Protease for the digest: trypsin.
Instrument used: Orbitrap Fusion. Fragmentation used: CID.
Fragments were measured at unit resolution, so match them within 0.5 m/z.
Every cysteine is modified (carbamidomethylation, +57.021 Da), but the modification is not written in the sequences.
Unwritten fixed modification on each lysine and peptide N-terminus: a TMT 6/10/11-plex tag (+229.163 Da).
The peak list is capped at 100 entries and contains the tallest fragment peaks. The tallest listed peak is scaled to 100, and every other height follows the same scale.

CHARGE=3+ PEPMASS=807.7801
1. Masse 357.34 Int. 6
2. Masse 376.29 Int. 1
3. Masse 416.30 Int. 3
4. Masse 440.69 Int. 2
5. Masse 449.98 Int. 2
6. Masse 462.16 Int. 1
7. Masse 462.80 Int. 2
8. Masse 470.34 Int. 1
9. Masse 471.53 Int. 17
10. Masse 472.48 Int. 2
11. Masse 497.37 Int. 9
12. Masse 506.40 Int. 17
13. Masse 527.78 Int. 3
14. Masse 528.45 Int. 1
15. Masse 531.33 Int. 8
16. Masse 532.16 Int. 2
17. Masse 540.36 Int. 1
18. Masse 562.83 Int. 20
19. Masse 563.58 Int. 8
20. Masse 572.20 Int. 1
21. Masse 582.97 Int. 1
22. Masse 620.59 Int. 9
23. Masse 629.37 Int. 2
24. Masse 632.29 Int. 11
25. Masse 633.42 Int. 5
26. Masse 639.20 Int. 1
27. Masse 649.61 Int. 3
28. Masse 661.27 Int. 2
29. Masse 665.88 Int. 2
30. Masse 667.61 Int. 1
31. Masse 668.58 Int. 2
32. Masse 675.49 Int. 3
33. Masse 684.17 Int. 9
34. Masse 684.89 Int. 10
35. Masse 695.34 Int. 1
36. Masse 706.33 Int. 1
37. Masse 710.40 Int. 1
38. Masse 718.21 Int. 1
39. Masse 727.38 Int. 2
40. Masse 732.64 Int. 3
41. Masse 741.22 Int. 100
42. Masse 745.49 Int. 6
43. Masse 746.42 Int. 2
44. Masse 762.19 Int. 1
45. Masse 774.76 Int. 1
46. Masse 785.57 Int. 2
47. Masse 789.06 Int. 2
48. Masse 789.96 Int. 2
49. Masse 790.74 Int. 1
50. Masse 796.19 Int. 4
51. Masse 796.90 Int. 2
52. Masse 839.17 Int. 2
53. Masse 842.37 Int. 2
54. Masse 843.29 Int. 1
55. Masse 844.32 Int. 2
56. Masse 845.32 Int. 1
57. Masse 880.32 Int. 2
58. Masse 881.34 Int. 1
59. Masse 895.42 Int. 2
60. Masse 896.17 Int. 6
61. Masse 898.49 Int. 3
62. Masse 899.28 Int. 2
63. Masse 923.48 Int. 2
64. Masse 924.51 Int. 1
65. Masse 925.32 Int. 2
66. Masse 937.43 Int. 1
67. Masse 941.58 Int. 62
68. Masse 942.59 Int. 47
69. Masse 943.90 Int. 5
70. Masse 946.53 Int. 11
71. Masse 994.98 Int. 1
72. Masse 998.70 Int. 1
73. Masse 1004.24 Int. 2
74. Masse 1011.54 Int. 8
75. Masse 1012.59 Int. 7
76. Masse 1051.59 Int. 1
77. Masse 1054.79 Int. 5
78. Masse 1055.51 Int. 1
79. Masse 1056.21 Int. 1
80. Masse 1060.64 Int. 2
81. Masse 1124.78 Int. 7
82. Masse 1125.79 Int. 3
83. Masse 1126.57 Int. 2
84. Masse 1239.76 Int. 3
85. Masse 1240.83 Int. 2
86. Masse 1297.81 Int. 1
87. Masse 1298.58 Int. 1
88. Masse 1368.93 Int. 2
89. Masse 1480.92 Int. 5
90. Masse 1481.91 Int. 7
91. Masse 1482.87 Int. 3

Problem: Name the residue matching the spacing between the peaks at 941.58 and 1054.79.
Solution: The difference is 113.21, which corresponds to leucine or isoleucine (L/I), residue mass 113.08.

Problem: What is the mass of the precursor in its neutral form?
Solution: Taking the proton mass 1.00728 off the m/z and then multiplying by 3 gives 2420.318 Da.

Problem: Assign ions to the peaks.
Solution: 416.30: y3; 531.33: y4; 632.29: y5; 745.49: y6; 941.58: y8; 471.53: y8 2+; 1054.79: y9; 527.78: y9 2+; 649.61: y11 2+; 898.49: b5; 1011.54: b6; 506.40: b6 2+; 1124.78: b7; 562.83: b7 2+; 1239.76: b8; 620.59: b8 2+; 684.17: b9 2+; 1480.92: b10; 741.22: b10 2+; 727.38: y6-H2O; 675.49: b9-H2O 2+; 532.16: y4 13C; 633.42: y5 13C; 746.42: y6 13C; 942.59: y8 13C; 1125.79: b7 13C; 1240.83: b8 13C

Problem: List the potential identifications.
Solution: YFQETLLDQLPVLTDLQR
Posterior probability: 0.99

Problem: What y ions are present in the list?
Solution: y3, y4, y5, y6, y8, y9 and y11.

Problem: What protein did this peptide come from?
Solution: Zinc finger MYND domain protein (PAPYR_1671, A0ABQ8US60), residues 296 to 313.

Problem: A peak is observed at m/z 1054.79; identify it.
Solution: m/z 1054.79 = y9; the last 9 residues (LPVLTDLQR), charge 1+.

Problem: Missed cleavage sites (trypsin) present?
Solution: No missed sites.